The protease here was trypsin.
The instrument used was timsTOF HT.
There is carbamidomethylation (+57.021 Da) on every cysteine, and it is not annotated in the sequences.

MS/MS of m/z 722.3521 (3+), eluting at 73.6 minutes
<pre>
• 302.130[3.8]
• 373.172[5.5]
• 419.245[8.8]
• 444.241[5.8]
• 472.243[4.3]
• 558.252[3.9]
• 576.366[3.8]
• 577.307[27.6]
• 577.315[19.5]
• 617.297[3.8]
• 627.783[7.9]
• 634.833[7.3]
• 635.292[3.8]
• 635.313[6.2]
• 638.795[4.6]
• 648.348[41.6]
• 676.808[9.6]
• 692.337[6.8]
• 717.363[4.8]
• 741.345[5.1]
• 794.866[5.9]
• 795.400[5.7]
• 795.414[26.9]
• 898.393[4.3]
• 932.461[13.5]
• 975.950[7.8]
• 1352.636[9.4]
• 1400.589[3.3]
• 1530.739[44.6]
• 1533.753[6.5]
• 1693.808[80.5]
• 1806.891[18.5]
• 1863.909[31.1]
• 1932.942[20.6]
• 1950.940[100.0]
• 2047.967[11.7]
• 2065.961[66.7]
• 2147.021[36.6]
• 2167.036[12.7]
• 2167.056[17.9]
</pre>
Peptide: VDSGLYFDRDTTFAGTPFR
Match confidence: 0.99
Alternative assignments: none close
Modified residues: none | Molecular formula: C98H141N25O31 | Calculated mass: 2164.0225 Da | Precursor mass error: +5.5 ppm | Matched intensity: 79% | Bond coverage: 13 of 18 | Residues the ladder does not order: R9-T11, G15-T16, P17-R19
Fragment assignments:
  1950.940 y17
  1693.808 y14
  2065.961 y18
  1530.739 y13
  648.348 y6
  1863.909 y16
  577.307 y5
  795.414 y7
  1932.942 y17-H2O
  1806.891 y15
  932.461 y16++
  2047.967 y18-H2O
  676.808 b12-H2O++
  1352.636 b12-H2O
  419.245 y3
  634.833 y11++
  692.337 y12++
  635.313 b6
  794.866 b14++
  373.172 internal DSGL
  472.243 b5
  635.292 b11++
  302.130 b3
  617.297 b6-H2O